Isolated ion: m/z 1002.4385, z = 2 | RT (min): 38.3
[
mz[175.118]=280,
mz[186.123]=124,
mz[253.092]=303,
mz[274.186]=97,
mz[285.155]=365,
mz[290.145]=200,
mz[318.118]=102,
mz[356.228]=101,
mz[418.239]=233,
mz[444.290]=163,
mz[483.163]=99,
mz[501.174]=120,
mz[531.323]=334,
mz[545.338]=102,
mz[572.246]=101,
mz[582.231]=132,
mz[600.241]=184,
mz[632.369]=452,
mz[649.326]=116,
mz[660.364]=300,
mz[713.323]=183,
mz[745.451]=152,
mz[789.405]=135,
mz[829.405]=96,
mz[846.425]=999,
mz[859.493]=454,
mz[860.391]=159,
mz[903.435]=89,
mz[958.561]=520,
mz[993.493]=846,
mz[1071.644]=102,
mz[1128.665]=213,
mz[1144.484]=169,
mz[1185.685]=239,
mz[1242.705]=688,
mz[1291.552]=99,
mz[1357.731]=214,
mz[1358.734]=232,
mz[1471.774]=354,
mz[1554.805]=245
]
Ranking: {"HDM(+15.99)TVIFC(+47.98)FGEELKDR": "highly likely, 90%"}
Modifications: oxidation on M3 and trioxidation on C8
Molecular formula: C85H130N22O30S2
Monoisotopic mass: 2002.8765 Da
Precursor mass error: -7.0 ppm
Bonds covered: 13 of 15
From protein: Triosephosphate isomerase (tpiA, A5FE44)
Observed mass: 2002.862 Da
Peaks accounted for: {"y1": 175.118, "y2": 290.145, "y3": 418.239, "y4": 531.323, "y5": 660.364, "y6": 789.405, "y7": 846.425, "y8": 993.493, "y9": 1144.484, "y10": 1291.552, "b2": 253.092, "b4": 501.174, "b5": 600.241, "b6": 713.323, "b7": 860.391, "y7-17": 829.405, "b4-18": 483.163, "b5-18": 582.231, "b6-64": 649.326, "a5": 572.246}

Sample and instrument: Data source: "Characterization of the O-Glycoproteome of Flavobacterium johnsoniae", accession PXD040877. Biological source: Flavobacterium johnsoniae UW101. Experimental condition: strain: UW101; material: soluble fraction; extract: SDS-PAGE gel bands, trypsin digest. The proteins underwent trypsin digestion. Data were collected on Orbitrap Fusion Lumos.